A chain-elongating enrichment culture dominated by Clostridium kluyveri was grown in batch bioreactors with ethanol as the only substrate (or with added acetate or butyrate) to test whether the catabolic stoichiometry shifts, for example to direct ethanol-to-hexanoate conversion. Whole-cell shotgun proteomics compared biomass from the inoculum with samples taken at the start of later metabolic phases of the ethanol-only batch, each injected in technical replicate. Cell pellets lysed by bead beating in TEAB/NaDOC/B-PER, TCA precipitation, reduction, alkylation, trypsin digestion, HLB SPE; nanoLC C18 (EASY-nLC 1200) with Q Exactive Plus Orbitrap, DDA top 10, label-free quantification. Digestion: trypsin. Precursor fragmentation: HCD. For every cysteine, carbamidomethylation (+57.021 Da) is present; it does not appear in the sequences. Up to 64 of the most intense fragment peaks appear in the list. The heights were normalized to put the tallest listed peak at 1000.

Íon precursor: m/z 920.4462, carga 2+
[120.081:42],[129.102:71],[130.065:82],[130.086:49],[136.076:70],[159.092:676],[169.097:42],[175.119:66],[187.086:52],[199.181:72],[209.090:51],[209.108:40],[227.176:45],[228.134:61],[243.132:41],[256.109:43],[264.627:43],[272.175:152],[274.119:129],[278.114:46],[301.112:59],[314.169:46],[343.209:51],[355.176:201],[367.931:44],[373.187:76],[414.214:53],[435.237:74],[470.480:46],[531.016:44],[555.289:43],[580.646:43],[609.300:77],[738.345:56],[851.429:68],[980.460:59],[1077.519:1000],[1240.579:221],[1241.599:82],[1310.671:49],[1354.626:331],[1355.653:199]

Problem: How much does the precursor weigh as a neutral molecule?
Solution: The value is 1838.878 Da, the product of (m/z − 1.00728) and 2.

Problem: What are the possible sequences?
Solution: VSWINYPELESSPYR
Assignment confidence: very high

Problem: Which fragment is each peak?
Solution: [(136.08, "imm. Y"), (159.09, "imm. W"), (169.10, "b2-H2O"), (175.12, "y1"), (228.13, "int(IN)"), (243.13, "int(EL)"), (256.11, "int(SW-H2O)"), (274.12, "int(SW)"), (278.11, "int(NY)"), (355.18, "b3-H2O"), (373.19, "b3"), (414.21, "int(WIN)"), (435.24, "y3"), (609.30, "y5"), (738.35, "y6"), (851.43, "y7"), (980.46, "y8"), (1077.52, "y9"), (1240.58, "y10"), (1354.63, "y11")]

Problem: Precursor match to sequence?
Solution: The computed m/z is 920.4492; the error is therefore -3.3 ppm.